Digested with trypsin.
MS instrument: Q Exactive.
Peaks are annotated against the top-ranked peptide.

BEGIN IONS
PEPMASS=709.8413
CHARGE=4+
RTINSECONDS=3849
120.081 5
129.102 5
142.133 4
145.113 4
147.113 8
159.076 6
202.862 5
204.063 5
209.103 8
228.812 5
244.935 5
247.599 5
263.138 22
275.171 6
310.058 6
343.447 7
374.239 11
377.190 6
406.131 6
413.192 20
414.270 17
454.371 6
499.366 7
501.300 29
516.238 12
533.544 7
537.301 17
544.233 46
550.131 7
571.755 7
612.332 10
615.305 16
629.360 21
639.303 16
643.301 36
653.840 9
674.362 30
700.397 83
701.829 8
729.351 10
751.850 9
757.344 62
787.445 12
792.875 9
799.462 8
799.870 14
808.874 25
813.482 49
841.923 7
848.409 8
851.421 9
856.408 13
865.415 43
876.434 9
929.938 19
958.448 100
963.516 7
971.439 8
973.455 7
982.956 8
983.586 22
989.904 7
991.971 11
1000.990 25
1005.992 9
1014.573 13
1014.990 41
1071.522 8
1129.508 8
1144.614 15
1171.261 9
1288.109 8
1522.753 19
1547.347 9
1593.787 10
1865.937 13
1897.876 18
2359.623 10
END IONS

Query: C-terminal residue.
It is lysine (K).

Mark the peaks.
imm(F) (120.081), y1-H2O (129.102), y1 (147.113), b2 (209.103), y2 (275.171), y3 (374.239), b4 (413.192), a5 (516.238), y4 (537.301), b5 (544.233), b11^2 (571.755), a6 (615.305), b6 (643.301), y10^2 (653.840), y5 (674.362), a7 (729.351), b7 (757.344), y6 (787.445), b8 (856.408), y15^2 (876.434), b9 (971.439), y8 (1014.573), y12 (1522.753), y13 (1593.787)

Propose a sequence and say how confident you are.
* HAGFMVNVDNGTATDYENLIHYVQK (0.99)

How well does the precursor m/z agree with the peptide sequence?
Expected m/z 709.8394; deviation +2.6 ppm.

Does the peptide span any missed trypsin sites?
No site was missed.